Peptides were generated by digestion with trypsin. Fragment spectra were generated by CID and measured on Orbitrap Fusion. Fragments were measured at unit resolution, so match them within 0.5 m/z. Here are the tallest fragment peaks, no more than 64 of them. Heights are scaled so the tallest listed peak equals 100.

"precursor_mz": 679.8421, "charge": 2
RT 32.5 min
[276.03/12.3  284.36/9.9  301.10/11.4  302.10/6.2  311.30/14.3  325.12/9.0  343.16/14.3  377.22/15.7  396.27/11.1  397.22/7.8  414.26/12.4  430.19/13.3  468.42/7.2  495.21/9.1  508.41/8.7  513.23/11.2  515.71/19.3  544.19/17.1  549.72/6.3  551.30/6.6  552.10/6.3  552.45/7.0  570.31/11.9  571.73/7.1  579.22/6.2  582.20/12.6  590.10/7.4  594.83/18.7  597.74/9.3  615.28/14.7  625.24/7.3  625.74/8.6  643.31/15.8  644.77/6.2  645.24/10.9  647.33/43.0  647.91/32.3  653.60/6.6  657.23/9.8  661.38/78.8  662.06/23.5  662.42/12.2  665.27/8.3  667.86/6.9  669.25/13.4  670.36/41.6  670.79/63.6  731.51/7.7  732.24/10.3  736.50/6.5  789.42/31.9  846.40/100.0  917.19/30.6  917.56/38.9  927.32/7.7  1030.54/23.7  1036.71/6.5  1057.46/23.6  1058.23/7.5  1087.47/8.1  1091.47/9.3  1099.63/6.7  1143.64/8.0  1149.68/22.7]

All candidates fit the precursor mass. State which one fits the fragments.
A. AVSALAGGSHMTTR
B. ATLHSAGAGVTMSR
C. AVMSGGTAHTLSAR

Option A, AVSALAGGSHMTTR. Match counts for b and y ions: 15 for A, 3 for B and 4 for C.

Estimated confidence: 0.99
Matched peaks:
- 846.40: y8
- 670.79: precursor-H2O++
- 917.56: y9
- 789.42: y7
- 1030.54: y10
- 515.71: y10++
- 594.83: y12++
- 377.22: y3
- 414.26: a5
- 570.31: b7
- 513.23: b6
- 645.24: y5
- 732.24: y6
- 508.41: y4
- 552.45: b7-H2O
- 551.30: y11++